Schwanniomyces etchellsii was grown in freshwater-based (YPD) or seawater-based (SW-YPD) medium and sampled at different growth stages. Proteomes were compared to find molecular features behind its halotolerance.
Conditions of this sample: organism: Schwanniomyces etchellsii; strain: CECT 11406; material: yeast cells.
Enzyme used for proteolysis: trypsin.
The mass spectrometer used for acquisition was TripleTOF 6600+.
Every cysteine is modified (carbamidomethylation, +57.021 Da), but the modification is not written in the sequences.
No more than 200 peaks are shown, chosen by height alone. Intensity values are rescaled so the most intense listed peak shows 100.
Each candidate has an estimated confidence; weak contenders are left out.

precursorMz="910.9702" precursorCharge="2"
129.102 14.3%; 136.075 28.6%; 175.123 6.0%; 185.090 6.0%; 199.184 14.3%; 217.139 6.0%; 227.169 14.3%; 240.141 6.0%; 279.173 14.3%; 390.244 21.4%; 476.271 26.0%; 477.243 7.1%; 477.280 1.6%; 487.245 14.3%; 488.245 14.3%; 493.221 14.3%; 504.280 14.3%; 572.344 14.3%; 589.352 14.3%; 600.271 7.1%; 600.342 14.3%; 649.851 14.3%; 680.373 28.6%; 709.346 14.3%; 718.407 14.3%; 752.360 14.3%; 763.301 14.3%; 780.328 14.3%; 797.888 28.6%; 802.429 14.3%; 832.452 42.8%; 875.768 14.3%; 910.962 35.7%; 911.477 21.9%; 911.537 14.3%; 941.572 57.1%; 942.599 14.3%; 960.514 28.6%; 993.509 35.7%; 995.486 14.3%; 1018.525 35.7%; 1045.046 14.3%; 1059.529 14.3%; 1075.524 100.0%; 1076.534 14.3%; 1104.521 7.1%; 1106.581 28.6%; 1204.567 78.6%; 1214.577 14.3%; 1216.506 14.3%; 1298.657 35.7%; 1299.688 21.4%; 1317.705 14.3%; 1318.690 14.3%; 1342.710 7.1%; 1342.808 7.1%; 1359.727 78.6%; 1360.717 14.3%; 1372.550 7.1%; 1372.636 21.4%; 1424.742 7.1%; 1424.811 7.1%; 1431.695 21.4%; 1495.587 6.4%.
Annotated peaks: 718.407 y6, 832.452 y8 +GG, 960.514 y9 +Q, 1075.524 y10 +D, 1204.567 y11 +E, 1431.695 y13 +NL, 797.888 y14^2+ +Y, 390.244 b3 +LIY, 504.280 b4 +N, 572.344 y5-NH3, 487.245 b4-NH3, 600.342 b5-NH3, 1214.577 b11-H2O, 199.184 a2, 136.075 imm Y, 1076.534 y10 isotope
Best candidate: LIYNLEDQGGELTSLR, very strong
Molecular formula: C79H129N21O28; Calculated monoisotopic mass: 1819.9316 Da; Error: -3.2 ppm; Intensity explained: 36%; Bonds covered: 8 of 15